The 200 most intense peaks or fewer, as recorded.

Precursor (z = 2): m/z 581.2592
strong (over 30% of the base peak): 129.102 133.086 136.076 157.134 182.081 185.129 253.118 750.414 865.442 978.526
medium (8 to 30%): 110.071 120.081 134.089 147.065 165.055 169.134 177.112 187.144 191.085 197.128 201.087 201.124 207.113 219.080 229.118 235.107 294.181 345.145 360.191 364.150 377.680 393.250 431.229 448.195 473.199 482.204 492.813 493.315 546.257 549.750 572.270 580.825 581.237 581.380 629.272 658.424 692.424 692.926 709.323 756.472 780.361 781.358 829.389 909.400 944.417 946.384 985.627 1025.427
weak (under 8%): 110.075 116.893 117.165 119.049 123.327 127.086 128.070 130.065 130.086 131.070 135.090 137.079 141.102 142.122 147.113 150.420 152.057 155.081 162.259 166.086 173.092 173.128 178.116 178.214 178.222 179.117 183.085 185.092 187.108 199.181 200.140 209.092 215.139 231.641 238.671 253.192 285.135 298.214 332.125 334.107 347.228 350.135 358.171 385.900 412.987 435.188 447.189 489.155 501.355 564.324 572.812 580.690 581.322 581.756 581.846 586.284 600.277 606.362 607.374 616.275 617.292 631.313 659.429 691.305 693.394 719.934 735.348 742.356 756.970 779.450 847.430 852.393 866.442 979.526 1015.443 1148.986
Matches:
- FSDPVYAEAY [99%]
Molecular formula: C55H72N10O18 | Theoretical neutral mass: 1160.5026 Da | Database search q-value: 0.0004 | Protein match: Coatomer subunit beta (COPB1, P53618) | Organism: Homo sapiens | Residues whose order the peaks leave open: F1-S2
Marked peaks: y1 = 182.08, y2 = 253.12, b2 = 235.11, b3 = 350.14, b4 = 447.19, b5 = 546.26, b6 = 709.32, b7 = 780.36, b8 = 909.40, y3-18 = 364.15, y4-18 = 435.19, b3-18 = 332.13, b6-18 = 691.31, a2 = 207.11, internal PVY = 360.19, internal PVYA = 431.23, internal PVYAEA = 631.31, immonium F = 120.08, immonium Y = 136.08, immonium Y 13C = 137.08, y1 13C = 183.09, b7 13C = 781.36
Apparently also in the isolation window: ALLDGSNVVFK [z=2] - y1 = 147.11, b2 = 185.13, y2 = 294.18, b3 = 298.21, y3 = 393.25, y5 = 606.36, y6 = 693.39, y7 = 750.41, y8 = 865.44, y9 = 978.53

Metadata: Organism of origin: Homo sapiens. Recorded for this sample: extract: HLA-I bound peptides (immunoprecipitation). Undigested sample; no protease applied. Fragmentation was carried out by HCD, with Orbitrap Fusion Lumos as the instrument.